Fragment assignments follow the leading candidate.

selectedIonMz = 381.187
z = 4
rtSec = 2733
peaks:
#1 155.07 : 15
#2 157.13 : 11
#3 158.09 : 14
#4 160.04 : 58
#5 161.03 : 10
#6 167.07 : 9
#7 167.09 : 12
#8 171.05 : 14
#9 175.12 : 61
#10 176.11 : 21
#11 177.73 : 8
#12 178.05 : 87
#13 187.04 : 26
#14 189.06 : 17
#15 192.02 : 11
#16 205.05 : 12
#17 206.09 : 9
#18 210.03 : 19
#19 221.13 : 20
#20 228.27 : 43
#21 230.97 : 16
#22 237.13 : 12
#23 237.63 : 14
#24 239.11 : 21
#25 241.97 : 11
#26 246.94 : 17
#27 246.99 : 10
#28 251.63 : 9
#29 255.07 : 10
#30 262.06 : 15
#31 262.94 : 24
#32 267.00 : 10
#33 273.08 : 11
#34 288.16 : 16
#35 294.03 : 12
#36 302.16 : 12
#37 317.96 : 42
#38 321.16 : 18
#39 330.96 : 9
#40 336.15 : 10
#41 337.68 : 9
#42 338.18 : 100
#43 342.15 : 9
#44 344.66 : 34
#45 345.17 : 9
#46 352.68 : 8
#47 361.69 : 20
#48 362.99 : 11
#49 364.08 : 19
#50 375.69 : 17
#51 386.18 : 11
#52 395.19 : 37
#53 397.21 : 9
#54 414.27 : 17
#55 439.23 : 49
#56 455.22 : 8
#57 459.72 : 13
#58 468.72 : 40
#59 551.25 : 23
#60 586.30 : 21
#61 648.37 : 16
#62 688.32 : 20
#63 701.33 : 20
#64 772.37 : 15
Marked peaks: y2 338.18 | y1 175.12 | y3 439.23 | b8++ 468.72 | y4 586.30 | y5 701.33 | a2 221.13 | y2-NH3 321.16 | b6++ 375.69 | y6 772.37 | y1-NH3 158.09 | b8-H2O++ 459.72 | b3 386.18 | y5-H2O++ 342.15 | y7++ 455.22
Proposed peptide: FTHLNHADFTYR - 99%
Modifications: none; Molecular formula: C70H96N20O19; Intensity explained: 32%; Bonds covered: 8 of 11; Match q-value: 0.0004; Residues whose order the peaks leave open: F1-H3, L4-N5

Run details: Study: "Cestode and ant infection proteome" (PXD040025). The sample originates from Temnothorax nylanderi. Protein digestion was performed with trypsin. Spectra were recorded on Q Exactive HF using HCD fragmentation.